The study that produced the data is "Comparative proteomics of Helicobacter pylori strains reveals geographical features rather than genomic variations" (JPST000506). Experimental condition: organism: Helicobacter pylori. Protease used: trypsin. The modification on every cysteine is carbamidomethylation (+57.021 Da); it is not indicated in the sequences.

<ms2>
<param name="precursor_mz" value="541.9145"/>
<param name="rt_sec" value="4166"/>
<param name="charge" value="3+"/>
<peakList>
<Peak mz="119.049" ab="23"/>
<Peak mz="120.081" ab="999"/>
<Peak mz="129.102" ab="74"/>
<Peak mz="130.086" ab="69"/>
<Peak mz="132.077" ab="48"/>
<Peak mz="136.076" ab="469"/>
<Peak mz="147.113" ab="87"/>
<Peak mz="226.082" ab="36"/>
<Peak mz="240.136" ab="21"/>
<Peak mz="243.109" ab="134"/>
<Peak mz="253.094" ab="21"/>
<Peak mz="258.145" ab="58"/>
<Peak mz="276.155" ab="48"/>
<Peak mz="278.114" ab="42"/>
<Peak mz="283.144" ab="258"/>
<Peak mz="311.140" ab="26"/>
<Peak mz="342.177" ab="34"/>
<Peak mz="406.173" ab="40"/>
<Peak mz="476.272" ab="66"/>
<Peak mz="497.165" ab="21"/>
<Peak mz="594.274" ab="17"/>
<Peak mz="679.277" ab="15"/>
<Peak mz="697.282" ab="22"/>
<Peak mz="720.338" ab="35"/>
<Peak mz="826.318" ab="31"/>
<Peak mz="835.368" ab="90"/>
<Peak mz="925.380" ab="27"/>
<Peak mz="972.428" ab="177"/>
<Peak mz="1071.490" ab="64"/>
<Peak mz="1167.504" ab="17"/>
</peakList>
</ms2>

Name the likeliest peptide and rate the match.
FYNQVHDEDSLEK
Confidence in the match: firm
Next best: none

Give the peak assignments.
ion	m/z
immonium F	120.081
y1-18	129.102
y1-17	130.086
immonium Y	136.076
y1	147.113
internal NQ	243.109
internal HD	253.094
y2-18	258.145
y2	276.155
internal YN	278.114
a2	283.144
b2	311.140
internal NQV	342.177
internal YNQ	406.173
y4	476.272
internal HDED	497.165
y6	720.338
y7	835.368
y8	972.428
y9	1071.490

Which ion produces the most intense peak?
The peak at m/z 120.081 is assigned to immonium F, which represents the immonium ion of phenylalanine.

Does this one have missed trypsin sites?
No missed cleavages.

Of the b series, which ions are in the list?
b2.